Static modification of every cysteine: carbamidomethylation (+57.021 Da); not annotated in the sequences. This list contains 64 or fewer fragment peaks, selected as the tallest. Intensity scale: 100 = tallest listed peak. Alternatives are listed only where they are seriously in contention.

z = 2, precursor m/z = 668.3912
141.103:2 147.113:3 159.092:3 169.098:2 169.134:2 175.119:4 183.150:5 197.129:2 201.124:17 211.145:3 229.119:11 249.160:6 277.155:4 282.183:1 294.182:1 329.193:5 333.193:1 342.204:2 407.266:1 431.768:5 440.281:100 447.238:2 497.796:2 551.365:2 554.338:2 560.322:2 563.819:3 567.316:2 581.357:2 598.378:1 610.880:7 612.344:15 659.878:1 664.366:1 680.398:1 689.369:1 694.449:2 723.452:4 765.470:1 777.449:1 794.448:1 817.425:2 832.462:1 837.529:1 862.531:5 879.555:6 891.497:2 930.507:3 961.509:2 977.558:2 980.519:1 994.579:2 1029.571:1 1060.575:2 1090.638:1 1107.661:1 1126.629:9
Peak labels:
175.12 → y1 +R
329.19 → y3 +PG
598.38 → y5 +LR
879.56 → y8 +PAI
440.28 → y8 2+
994.58 → y9 +D
497.80 → y9 2+
1107.66 → y10 +I
554.34 → y10 2+
610.88 → y11 2+ +I
229.12 → b2 +DI
342.20 → b3 +I
581.36 → y5-NH3
694.45 → y6-NH3
765.47 → y7-NH3
862.53 → y8-NH3
431.77 → y8-NH3 2+
977.56 → y9-NH3
1090.64 → y10-NH3
201.12 → a2
659.88 → precursor-NH3 2+
141.10 → internal PA-CO
169.10 → internal PA
282.18 → internal PAI
551.37 → internal PAILR
Peptide candidates:
1. DIIDPAILRPGR [55%]
2. DILDPALLRPGR [45%]
I/L variants: identical fragment masses.
Precursor neutral mass: 1334.768 Da

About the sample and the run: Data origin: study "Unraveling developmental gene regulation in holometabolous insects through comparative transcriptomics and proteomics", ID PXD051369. Biological source: Bombyx mori. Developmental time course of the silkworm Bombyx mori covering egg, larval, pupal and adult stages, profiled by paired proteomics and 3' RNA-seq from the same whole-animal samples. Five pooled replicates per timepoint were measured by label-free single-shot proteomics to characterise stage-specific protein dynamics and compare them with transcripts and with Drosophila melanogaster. Recorded for this sample: material: whole animal; time: pupa, day 3 post-pupation; stage: pupa. The peptides come from proteins digested with trypsin. Spectra were acquired by HCD fragmentation; the instrument was Orbitrap Exploris 480.